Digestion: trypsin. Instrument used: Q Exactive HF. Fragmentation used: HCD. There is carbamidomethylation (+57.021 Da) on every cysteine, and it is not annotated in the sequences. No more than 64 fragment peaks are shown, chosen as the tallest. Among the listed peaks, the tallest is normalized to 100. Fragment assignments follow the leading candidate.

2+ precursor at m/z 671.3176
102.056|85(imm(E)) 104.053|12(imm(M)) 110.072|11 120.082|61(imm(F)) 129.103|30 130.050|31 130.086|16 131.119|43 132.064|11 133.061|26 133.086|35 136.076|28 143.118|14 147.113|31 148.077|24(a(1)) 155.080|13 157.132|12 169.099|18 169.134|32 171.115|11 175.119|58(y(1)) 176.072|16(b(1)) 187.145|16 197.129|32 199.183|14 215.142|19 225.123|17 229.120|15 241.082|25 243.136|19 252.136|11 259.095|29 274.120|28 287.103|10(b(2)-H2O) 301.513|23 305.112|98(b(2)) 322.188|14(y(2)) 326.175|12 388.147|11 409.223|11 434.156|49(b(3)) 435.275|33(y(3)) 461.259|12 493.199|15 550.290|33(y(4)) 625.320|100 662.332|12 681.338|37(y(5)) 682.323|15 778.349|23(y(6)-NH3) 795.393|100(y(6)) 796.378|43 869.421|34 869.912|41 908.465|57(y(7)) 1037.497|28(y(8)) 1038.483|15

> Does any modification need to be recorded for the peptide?
Yes, as follows: formylation on the N-terminus.

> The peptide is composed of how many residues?
10 residues.

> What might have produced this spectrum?
1. [Formyl]-FEELNMDLFR (prob. 90%)

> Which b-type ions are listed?
b1, b2 and b3.

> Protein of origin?
Endoplasmic reticulum chaperone BiP (HSPA5, P11021), residues 327 to 336.

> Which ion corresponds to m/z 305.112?
The signal at m/z 305.112 is annotated b(2): the first 2 residues (FE), charge 1+.